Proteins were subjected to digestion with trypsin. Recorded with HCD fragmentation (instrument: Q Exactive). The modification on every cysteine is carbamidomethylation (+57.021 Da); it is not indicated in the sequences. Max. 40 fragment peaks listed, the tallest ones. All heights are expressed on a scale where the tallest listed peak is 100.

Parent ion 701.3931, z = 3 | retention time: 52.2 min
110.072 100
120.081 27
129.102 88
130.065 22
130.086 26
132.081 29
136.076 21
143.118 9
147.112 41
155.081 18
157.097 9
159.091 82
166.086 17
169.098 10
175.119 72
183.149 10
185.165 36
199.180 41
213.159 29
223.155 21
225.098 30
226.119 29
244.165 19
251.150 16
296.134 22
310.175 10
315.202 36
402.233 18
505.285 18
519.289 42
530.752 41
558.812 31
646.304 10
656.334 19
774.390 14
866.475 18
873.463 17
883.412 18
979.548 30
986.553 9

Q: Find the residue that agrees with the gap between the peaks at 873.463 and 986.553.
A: Peak-to-peak difference 113.090; matches leucine or isoleucine (L/I), residue mass 113.084.

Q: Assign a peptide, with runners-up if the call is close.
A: DSRPLSPILHIVKDESPAK [99%]

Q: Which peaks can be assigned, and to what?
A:
- H immonium, 110.072
- y1-H2O, 129.102
- y1-NH3, 130.086
- y1, 147.112
- y3, 315.202
- y4, 402.233
- b10^2+, 558.812
- y6, 646.304
- b6, 656.334
- y7, 774.390
- b8, 866.475
- y8, 873.463
- b9, 979.548
- y9, 986.553

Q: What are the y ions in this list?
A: y1, y3, y4, y6, y7, y8 and y9.

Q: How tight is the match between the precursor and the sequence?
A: The calculated m/z equals 701.3917; accordingly, the error equals +2.1 ppm.

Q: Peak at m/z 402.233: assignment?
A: m/z: 402.233 | Ion: y4 | Description: the last 4 residues (SPAK), charge 1+

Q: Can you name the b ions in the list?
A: b6, b8, b9 and b10.